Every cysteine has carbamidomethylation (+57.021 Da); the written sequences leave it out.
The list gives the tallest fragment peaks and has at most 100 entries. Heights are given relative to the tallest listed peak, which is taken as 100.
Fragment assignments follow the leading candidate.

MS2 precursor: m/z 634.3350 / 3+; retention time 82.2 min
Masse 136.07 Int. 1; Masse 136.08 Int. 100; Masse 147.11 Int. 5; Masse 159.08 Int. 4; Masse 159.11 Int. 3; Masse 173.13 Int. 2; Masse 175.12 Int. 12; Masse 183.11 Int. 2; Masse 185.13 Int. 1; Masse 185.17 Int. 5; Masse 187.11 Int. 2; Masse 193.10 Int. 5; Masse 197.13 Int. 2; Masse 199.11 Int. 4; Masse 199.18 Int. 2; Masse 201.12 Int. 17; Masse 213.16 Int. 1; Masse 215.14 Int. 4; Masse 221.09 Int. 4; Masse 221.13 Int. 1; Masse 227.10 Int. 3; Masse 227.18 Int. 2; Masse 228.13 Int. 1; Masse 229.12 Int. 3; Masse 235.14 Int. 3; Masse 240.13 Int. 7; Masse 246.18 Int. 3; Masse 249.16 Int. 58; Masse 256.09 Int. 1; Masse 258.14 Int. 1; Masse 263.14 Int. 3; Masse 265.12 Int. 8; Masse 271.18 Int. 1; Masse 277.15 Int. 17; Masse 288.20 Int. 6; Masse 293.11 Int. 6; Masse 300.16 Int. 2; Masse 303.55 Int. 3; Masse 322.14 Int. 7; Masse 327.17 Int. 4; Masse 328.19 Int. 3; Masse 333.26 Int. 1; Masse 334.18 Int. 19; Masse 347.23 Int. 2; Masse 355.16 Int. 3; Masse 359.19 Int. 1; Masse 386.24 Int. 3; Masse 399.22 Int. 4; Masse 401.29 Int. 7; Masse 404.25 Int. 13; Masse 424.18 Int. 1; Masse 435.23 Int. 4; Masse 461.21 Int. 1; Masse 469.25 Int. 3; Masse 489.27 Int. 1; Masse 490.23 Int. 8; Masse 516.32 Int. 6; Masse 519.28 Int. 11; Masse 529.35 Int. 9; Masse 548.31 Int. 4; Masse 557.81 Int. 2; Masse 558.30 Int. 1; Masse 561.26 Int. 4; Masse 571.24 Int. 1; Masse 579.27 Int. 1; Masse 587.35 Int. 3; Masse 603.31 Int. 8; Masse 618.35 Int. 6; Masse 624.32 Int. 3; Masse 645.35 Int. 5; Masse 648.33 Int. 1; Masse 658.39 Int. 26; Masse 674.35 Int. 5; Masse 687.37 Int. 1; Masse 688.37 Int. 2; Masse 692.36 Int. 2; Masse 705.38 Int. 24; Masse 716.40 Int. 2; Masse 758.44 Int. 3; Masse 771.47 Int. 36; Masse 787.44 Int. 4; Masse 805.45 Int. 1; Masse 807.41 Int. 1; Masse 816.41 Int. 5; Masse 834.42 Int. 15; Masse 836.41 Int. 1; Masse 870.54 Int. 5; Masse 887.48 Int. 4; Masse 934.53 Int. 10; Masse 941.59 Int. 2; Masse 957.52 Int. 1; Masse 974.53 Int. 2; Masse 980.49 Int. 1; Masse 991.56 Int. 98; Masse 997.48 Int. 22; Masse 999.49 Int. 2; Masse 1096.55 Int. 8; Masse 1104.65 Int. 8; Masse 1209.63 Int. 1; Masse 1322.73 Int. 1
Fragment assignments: 147.11 [y1 +K], 246.18 [y2 +V], 347.23 [y3 +T], 404.25 [y4 +G], 519.28 [y5 +D], 618.35 [y6 +V], 705.38 [y7 +S], 834.42 [y8 +E], 997.48 [y9 +Y], 1096.55 [y10 +V], 1209.63 [y11 +L], 1322.73 [y12 +L], 159.08 [b2 +AS], 258.14 [b3 +V], 359.19 [b4 +T], 579.27 [b6 +GY], 692.36 [b7 +L], 805.45 [b8 +L], 386.24 [y4-H2O], 687.37 [y7-H2O], 816.41 [y8-H2O], 240.13 [b3-H2O], 561.26 [b6-H2O], 674.35 [b7-H2O], 787.44 [b8-H2O], 322.14 [int. TGY], 334.18 [int. GYL], 435.23 [int. TGYL], 136.08 [imm(Y)]
Suggested sequence: ASVTGYLLVYESVDGTVK (prob. 0.99)
Mods: none | Formula: C86H137N19O29 | Monoisotopic mass: 1899.9830 Da | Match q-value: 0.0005 | From protein: Tenascin (TNC, P24821) | Residues: 1912-1929 | Protein's organism: Homo sapiens

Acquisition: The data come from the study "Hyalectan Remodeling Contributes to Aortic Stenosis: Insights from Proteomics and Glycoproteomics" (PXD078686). Sample: Homo sapiens. Peptides were generated by digestion with trypsin. Measured on Q Exactive HF (HCD).